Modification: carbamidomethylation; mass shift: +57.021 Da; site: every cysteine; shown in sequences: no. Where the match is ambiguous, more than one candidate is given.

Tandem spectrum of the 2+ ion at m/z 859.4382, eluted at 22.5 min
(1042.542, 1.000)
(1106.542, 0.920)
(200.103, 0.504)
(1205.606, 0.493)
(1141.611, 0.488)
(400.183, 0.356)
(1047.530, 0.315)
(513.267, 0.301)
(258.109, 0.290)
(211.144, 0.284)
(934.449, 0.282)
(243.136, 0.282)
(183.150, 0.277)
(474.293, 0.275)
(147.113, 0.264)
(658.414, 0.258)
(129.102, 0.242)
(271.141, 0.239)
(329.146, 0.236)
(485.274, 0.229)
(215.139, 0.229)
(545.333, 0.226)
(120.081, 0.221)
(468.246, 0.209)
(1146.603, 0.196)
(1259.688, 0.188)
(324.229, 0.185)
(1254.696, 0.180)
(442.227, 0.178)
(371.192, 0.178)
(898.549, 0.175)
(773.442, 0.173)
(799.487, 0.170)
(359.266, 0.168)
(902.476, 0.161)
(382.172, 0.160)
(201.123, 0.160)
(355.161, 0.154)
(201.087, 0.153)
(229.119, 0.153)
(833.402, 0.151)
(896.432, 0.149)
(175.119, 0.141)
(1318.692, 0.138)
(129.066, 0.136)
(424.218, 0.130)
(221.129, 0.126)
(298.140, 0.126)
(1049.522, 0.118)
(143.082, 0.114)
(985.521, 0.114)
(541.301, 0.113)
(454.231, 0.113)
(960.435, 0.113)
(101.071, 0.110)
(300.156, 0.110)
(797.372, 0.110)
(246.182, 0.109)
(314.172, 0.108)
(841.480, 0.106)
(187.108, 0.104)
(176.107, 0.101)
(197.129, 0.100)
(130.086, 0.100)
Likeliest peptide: AAGAELVGM(+15.99)EDLADLVK, probability 99%
Molecular formula: C73H124N18O27S | Matched intensity: 59% | Bond coverage: 15 of 16 | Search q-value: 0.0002 | Protein match: Large ribosomal subunit protein uL1 (rplA, Q9KV33) | Location: 89-105 | Neutral mass: 1716.862 Da
Peak identities: 129.10 (y1-18), 130.09 (y1-17), 143.08 (b2), 147.11 (y1), 200.10 (b3), 246.18 (y2), 258.11 (int(GAE)), 271.14 (b4), 300.16 (int(DLA)), 314.17 (int(AEL)), 329.15 (int(AGAE)), 359.27 (y3), 371.19 (int(GAEL)), 382.17 (b5-18), 400.18 (b5), 474.29 (y4), 485.27 (a6), 513.27 (b6), 545.33 (y5), 658.41 (y6), 773.44 (y7), 902.48 (y8), 985.52 (y9-64), 1042.54 (y10-64), 1049.52 (y9), 1106.54 (y10), 1141.61 (y11-64), 1205.61 (y11), 1254.70 (y12-64), 1318.69 (y12)

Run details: Source organism: Vibrio cholerae O1 biovar El Tor str. N16961. Experimental condition: strain: N16961; material: membrane fraction; fraction: gel band 10. Digestion enzyme: trypsin. Acquisition was done on Orbitrap Fusion Lumos.